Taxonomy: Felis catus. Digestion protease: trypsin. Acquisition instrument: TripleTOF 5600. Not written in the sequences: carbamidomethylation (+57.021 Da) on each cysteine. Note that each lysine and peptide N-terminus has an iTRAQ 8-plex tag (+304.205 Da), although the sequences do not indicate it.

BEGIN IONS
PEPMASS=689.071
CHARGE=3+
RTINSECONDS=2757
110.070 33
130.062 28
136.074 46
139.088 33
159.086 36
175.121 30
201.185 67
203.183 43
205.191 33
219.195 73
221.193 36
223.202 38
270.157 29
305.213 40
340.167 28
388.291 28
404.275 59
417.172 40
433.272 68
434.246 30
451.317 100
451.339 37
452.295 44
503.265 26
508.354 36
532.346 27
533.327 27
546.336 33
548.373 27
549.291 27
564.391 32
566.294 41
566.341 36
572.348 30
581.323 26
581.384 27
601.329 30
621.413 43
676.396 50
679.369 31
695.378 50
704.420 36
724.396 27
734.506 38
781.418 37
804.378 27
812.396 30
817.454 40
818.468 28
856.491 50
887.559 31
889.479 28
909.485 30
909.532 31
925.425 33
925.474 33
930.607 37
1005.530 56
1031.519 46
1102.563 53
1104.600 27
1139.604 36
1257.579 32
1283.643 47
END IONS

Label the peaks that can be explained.
y1 451.317 | b1 404.275 | b7 1005.530 | b4 676.396 | intact tag 305.213 | y4 734.506 | b8 1104.600

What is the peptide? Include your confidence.
VANSPTMVNLLLGK (prob. 90%)